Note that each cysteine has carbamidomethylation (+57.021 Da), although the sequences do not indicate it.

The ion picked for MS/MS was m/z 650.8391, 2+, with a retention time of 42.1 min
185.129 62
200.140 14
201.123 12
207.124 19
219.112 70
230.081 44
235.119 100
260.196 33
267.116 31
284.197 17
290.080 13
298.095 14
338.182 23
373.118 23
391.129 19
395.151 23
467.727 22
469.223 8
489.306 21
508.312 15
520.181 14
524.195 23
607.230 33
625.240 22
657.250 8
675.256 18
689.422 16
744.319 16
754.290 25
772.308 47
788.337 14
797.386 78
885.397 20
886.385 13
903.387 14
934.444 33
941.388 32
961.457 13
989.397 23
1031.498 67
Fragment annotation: [(797.386, "y6"), (1031.498, "y8"), (772.308, "internal PHCETF"), (260.196, "y2"), (934.444, "y7"), (373.118, "internal CET-H2O"), (524.195, "internal PHCE"), (395.151, "internal PHC"), (625.240, "internal PHCET"), (467.727, "y7^2"), (391.129, "internal CET"), (508.312, "y4")]
Candidate: GLVPHCETFLK
Chance of being right: 99%
Mass error: -0.7 ppm | Intensity explained: 36% | Cleavages seen: 5 of 10 | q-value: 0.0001 | Source protein: Thioredoxin domain-containing protein (LMXM_36_3090, E9AT87) | Taxon: Leishmania mexicana | Precursor neutral mass: 1299.664 Da | Residues the ladder does not order: G1-V3, C6-E7, T8-F9, L10-K11

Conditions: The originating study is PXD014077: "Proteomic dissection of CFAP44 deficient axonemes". organism=Leishmania mexicana MHOM/GT/2001/U1103. Experimental condition: strain: MHOM/GT/2001/U1103 Cas9 T7; material: flagellar skeletons (axonemes) of promastigotes; genotype: parental (Cas9 T7); extract: detergent- and salt-insoluble flagellar skeleton fraction. Cleaved with trypsin. Acquired on Q Exactive with HCD.